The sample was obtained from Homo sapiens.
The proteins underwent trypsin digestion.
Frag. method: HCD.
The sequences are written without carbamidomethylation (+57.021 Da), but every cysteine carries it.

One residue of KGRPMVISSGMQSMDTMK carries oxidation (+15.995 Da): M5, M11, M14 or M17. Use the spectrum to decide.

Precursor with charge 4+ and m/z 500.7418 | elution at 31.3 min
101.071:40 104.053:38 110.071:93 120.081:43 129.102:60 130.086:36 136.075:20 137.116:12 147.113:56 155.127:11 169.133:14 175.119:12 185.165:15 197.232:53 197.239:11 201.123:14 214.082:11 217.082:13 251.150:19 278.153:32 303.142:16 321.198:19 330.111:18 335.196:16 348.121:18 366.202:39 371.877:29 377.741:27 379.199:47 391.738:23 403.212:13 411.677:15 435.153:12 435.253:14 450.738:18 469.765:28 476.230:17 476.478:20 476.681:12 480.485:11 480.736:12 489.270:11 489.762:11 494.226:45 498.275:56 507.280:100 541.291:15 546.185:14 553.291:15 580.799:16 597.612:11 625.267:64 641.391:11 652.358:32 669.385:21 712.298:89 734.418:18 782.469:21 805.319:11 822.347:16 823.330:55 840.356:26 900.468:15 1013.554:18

KGRPMVISSGM[Oxidation]QSMDTMK, with M11 as the site. y5 at 625.267, y6 at 712.298 and y7 at 840.356 can be explained by M11 but not by M14. It is M11, and not M5, that fits b7 2+ at 391.738, b10 2+ at 507.280 and b7 at 782.469. The fragment evidence, y3 at 379.199, y5 at 625.267 and y6 at 712.298, agrees with M11 but not with M17.

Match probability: 99%
Assigned peaks: [(101.071, "Imm-Q"), (104.053, "Imm-M"), (129.102, "y1-H2O"), (130.086, "y1-NH3"), (147.113, "y1"), (201.123, "int(IS)"), (217.082, "int(DT)"), (278.153, "y2"), (330.111, "int(MDT-H2O)"), (335.196, "b6 2+"), (348.121, "int(MDT)"), (379.199, "y3"), (391.738, "b7 2+"), (411.677, "y7-H2O 2+"), (435.153, "int(SMDT)"), (435.253, "b8 2+"), (469.765, "b9-H2O 2+"), (494.226, "y4"), (498.275, "b10-H2O 2+"), (507.280, "b10 2+"), (553.291, "b5-NH3"), (580.799, "b11 2+"), (625.267, "y5"), (641.391, "a6"), (652.358, "b6-NH3"), (669.385, "b6"), (712.298, "y6"), (782.469, "b7"), (822.347, "y7-H2O"), (823.330, "y7-NH3"), (840.356, "y7"), (1013.554, "b10")]